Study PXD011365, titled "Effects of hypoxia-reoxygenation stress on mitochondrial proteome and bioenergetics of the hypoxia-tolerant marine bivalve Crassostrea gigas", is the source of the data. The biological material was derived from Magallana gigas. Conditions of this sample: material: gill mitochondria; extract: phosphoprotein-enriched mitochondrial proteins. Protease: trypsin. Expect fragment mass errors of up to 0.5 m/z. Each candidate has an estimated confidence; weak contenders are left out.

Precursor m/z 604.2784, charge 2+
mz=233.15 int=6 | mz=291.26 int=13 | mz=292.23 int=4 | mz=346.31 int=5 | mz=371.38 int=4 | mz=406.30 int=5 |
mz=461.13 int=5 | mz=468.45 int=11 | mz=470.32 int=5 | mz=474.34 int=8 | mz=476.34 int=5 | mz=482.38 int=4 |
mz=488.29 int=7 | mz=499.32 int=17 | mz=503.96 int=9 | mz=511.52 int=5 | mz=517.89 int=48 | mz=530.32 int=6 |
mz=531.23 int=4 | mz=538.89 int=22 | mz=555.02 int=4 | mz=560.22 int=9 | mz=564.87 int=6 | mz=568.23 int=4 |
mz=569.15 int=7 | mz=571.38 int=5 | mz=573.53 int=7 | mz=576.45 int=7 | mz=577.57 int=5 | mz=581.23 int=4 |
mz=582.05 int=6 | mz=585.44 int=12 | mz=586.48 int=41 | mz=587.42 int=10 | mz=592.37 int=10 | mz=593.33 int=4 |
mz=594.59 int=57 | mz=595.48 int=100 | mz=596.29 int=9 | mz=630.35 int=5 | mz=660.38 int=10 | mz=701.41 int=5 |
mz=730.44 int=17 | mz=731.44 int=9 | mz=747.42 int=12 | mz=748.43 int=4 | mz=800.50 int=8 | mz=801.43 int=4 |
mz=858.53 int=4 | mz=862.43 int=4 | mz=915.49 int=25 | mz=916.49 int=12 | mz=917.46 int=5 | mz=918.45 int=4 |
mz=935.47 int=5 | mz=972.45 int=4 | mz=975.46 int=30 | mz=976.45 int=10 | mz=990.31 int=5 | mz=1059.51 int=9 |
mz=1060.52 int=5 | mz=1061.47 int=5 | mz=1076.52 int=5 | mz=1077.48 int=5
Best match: MTGGNSWQQAK (near certain)
Monoisotopic mass: 1206.5452 Da; Precursor neutral mass: 1206.542 Da
What each peak is:
- 233.15: b2
- 346.31: y3
- 461.13: b5
- 474.34: y4
- 488.29: y9^2
- 530.32: b6-H2O
- 538.89: y10^2
- 595.48: p-H2O^2
- 660.38: y5
- 730.44: y6-NH3
- 731.44: y6-NH3 isotope
- 747.42: y6
- 748.43: y6 isotope
- 862.43: b8
- 972.45: b9-H2O
- 975.46: y9
- 976.45: y9 isotope
- 990.31: b9
- 1059.51: y10-NH3
- 1060.52: y10-NH3 isotope
- 1061.47: b10
- 1076.52: y10